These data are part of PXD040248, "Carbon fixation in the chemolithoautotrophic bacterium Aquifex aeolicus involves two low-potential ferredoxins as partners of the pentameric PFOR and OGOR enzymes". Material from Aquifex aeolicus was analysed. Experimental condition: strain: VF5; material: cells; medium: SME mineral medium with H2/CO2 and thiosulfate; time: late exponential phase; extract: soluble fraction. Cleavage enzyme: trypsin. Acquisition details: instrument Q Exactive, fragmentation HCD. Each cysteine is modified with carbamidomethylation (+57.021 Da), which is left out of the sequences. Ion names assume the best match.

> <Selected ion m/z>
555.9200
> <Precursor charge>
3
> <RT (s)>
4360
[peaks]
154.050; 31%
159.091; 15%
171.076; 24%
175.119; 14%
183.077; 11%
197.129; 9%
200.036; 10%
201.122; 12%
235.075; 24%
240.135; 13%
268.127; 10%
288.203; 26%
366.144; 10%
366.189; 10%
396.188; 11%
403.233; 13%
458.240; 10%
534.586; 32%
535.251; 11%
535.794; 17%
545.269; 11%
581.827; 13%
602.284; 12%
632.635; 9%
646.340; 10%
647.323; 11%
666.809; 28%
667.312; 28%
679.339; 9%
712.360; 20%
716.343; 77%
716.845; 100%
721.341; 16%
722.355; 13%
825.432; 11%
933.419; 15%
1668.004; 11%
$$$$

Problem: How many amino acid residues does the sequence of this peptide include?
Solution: Peptide length = 13 residues.

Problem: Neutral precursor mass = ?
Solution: Taking the proton mass 1.00728 off the m/z and then multiplying by 3 gives 1664.738 Da.

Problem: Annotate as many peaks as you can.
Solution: 175.119 is y1 +R, 721.341 is y5, 933.419 is y7 +PD, 545.269 is y8^2 +R, 602.284 is y9^2 +N, 666.809 is y10^2 +E, 716.343 is y11^2 +V, 235.075 is b2 +SM(+15.99), 171.076 is b2-CH4SO, 534.586 is precursor-CH4SO^3, 159.091 is imm. W, 667.312 is y10^2 13C, 716.845 is y11^2 13C

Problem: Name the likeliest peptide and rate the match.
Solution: SM(+15.99)VENRPDWCISR (99%)

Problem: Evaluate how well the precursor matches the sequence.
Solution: That is an error of -1.0 ppm, since the calculated m/z is 555.9206.

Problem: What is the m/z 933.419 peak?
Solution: The m/z 933.419 peak is y7, meaning the last 7 residues (PDWCISR), charge 1+.

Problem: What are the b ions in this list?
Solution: b2.